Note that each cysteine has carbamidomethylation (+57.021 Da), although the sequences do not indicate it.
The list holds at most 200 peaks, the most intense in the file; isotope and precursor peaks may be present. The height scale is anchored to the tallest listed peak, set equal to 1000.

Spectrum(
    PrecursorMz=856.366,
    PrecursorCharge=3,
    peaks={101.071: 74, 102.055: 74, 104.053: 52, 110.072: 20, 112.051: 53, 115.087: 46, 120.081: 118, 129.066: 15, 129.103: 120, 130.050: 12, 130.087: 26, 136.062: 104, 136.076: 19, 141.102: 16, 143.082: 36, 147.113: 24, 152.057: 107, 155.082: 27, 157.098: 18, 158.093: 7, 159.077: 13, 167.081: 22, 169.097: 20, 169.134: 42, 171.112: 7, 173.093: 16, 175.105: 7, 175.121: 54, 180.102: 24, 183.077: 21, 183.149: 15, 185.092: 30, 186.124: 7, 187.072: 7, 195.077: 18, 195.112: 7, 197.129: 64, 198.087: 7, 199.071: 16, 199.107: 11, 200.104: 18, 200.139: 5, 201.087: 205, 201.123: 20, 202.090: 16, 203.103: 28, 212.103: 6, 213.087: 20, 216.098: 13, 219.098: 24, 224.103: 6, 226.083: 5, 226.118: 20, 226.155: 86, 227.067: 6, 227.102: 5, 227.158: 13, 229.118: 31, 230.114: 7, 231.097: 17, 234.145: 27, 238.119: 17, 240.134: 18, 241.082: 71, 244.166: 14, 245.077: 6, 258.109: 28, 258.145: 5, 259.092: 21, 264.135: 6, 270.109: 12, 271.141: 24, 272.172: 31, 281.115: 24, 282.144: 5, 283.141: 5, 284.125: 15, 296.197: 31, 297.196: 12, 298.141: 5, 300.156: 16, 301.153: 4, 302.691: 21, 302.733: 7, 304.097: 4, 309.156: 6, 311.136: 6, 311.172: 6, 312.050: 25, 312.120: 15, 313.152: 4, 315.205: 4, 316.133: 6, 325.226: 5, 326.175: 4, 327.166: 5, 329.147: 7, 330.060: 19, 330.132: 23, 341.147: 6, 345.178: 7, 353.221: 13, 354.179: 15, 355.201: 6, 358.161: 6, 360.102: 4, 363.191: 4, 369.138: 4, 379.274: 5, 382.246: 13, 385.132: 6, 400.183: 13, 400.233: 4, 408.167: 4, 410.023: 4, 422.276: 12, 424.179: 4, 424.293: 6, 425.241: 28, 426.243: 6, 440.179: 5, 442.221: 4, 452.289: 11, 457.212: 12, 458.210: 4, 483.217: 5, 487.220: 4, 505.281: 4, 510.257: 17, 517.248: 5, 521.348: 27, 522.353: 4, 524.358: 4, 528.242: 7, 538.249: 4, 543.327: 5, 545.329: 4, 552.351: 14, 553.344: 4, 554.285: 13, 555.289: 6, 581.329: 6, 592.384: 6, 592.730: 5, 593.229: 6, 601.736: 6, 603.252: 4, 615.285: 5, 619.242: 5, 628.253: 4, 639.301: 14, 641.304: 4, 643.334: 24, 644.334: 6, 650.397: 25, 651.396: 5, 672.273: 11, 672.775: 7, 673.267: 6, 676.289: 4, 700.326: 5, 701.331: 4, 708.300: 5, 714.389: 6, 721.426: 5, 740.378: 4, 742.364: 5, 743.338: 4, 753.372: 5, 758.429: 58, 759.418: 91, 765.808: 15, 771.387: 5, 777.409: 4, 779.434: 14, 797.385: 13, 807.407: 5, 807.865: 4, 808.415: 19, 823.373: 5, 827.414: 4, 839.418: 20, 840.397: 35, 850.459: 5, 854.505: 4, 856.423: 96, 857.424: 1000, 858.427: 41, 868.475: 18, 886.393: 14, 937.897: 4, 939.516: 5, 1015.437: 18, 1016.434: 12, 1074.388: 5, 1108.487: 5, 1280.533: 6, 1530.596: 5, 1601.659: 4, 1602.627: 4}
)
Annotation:
219.098 y2
643.334 y6
868.475 y8
939.516 y9
143.082 b2
271.141 b3
400.183 b4
528.242 b6
886.393 b9
1015.437 b10
201.087 y2-H2O
330.132 y3-H2O
554.285 y11-H2O(2+)
440.179 b5-NH3
708.300 b14-H3PO4(2+)
1530.596 b15-H3PO4
765.808 b15-H3PO4(2+)
115.087 a2
101.071 immonium Q
102.055 immonium E
104.053 immonium M
202.090 y2-H2O isotope
644.334 y6 isotope
1016.434 b10 isotope
Call: AAQEGAKDDEMT(ph)DADAPKPVVEEA
Certainty: 0.90
Monoisotopic mass: 2566.0782 Da; Intensity explained: 16%; Bonds covered: 10 of 23; Precursor neutral mass: 2566.076 Da; Order not fixed by the main ion series: G5-A6, K7-D9, M11-D15, P17-K18, P19-E22, E23-A24

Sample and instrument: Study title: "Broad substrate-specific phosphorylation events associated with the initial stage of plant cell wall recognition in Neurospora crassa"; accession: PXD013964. Origin (species): Neurospora crassa. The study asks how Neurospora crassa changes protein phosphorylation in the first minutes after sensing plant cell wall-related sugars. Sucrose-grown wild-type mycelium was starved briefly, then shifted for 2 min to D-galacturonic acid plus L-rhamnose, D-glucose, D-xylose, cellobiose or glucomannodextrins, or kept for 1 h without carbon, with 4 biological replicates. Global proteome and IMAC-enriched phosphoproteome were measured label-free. The sample: strain: FGSC 2489; genotype: wild type; medium: Vogel's salts, pre-grown on 2% sucrose; treatment: D-glucose; dose: 2 mM; time: 2 minute; extract: IMAC phosphopeptide enrichment. The digesting enzyme was trypsin. What were the spectra measured on? Q Exactive.